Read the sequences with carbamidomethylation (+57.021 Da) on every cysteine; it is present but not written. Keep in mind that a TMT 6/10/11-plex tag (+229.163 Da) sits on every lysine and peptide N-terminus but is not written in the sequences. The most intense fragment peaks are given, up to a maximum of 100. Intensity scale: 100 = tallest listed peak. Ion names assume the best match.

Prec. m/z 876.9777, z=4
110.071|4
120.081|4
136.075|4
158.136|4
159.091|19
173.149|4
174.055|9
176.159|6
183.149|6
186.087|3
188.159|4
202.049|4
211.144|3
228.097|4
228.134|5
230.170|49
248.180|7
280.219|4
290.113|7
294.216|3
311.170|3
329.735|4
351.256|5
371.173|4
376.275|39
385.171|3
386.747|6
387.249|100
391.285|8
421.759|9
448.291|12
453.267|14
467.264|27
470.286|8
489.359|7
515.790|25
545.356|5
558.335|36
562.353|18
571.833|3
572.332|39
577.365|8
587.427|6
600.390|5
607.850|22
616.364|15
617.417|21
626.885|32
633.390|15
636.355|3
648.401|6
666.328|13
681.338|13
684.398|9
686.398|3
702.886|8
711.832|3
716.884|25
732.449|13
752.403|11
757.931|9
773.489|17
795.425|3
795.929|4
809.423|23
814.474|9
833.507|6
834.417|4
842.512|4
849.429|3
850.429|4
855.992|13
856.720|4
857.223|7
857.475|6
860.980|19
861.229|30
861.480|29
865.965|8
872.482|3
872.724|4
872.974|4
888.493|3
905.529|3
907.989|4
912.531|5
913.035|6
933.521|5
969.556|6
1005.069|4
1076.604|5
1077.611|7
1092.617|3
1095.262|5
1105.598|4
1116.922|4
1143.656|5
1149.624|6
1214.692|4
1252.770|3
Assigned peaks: y1 +K = 376.28, y2 +L = 489.36, y3 +Q = 617.42, y4 +D = 732.45, y5 2+ +K = 545.36, y6 +Y = 1252.77, y6 2+ = 626.89, y7 2+ +D = 684.40, y8 2+ +F = 757.93, y9 2+ +L = 814.47, b1 +K = 587.43, b1 2+ = 294.22, b2 2+ +A = 329.74, b3 +D = 773.49, b3 2+ = 387.25, b4 +C = 933.52, b4 2+ = 467.26, b5 2+ +P = 515.79, b6 +I = 1143.66, b6 2+ = 572.33, b7 +A = 1214.69, b7 2+ = 607.85, b8 2+ +W[Dioxidation] = 716.88, b9 2+ +A = 752.40, b10 2+ +N = 809.42, b11 2+ +L = 865.97, y3-NH3 = 600.39, a4 = 905.53, prec-CH4SO 4+ = 860.98, prec-H2O 4+ = 872.48, prec-NH3 4+ = 872.72, PI-CO internal = 183.15, AN internal = 186.09, PI internal = 211.14, NL internal = 228.13, AW[Dioxidation] internal = 290.11, CPI internal = 371.17, DYK internal = 636.36, immonium F = 120.08, immonium Y = 136.08, immonium W = 159.09, tag ion = 230.17, prec-CH4SO 4+ isotope = 861.23, prec-CH4SO 4+ 2nd isotope = 861.48, prec-NH3 4+ isotope = 872.97
Leading candidate: KADCPIAW[Dioxidation]ANLM[Oxidation]LFDYKDQLK
Confidence: fairly high, 90%
Alternatives: nothing close
Precursor mass error: -4.3 ppm; Intensity explained: 64%; Bond coverage: 20 of 20; Measured neutral mass: 3503.882 Da

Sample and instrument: The biological material was derived from Mus musculus. The sample: material: CD4+ T cell blasts; extract: streptavidin affinity purification; mixed: p110δ-AviTag vs control pull-down, unstimulated vs TCR-stimulated. Digested with trypsin. Note that the data were acquired on Q Exactive Plus with HCD fragmentation.